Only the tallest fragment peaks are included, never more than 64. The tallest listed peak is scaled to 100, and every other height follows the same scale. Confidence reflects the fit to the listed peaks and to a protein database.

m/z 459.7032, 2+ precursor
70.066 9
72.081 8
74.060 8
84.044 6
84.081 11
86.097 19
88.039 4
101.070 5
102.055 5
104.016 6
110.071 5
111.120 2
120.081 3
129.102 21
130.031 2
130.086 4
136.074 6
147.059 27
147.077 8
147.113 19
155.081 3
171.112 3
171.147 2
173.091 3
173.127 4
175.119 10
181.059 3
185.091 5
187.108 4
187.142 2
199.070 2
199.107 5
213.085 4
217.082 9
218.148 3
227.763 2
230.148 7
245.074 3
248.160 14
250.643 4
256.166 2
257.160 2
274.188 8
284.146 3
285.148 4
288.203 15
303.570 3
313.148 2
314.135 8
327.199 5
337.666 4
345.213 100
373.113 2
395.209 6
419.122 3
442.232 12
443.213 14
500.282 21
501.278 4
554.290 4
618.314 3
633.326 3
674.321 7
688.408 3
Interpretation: DEC(pam)PEVR [0.75]; or none of these [0.25]
Observed mass: 917.392 Da
Identified fragments: 70.066 is imm(P); 72.081 is imm(V); 84.044 is imm(E-H2O); 88.039 is a1; 102.055 is imm(E); 175.119 is y1; 217.082 is a2; 245.074 is b2; 250.643 is y4++; 257.160 is y2-NH3; 274.188 is y2; 337.666 is y5++; 419.122 is b3; 500.282 is y4; 674.321 is y5

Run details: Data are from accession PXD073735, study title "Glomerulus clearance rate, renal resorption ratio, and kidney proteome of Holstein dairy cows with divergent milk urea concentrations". Species sampled: Bos taurus. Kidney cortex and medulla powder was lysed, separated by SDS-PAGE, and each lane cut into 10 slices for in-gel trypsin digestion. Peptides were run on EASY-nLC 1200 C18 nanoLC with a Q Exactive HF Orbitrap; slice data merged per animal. Experimental condition: strain: German Holstein; material: kidney cortex and medulla; medium: total mixed ration, 15% crude protein. Digestion was done with trypsin. These spectra were measured on Q Exactive HF.